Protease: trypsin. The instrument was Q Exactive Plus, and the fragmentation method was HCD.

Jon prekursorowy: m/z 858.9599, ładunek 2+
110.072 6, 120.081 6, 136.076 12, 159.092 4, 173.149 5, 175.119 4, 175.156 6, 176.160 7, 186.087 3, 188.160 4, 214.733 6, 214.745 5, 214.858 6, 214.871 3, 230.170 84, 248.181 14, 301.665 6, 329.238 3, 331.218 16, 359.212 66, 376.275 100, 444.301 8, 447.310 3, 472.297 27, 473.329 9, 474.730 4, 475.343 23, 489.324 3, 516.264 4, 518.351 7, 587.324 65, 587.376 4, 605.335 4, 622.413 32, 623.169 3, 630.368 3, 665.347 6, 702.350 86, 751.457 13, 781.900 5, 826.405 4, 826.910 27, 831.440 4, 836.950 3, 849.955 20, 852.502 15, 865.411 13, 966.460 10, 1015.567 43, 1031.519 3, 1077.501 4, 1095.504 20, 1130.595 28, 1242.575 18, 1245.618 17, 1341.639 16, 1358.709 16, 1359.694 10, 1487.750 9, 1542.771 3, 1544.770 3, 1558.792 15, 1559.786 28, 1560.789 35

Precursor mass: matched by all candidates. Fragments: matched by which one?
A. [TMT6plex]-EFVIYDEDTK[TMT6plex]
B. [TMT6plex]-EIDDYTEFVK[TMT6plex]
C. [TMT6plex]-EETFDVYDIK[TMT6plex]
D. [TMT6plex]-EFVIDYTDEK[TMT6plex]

B

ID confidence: 99%
Ions assigned:
- Imm-F, 120.081
- Imm-Y, 136.076
- whole tag, 230.170
- a1, 331.218
- b1, 359.212
- y1, 376.275
- a2, 444.301
- b2, 472.297
- y2, 475.343
- b3, 587.324
- y3, 622.413
- b4, 702.350
- y4, 751.457
- parent-H2O++, 849.955
- y5, 852.502
- b5, 865.411
- b6, 966.460
- y6, 1015.567
- b7-H2O, 1077.501
- b7, 1095.504
- y7, 1130.595
- b8, 1242.575
- y8, 1245.618
- b9, 1341.639
- y9, 1358.709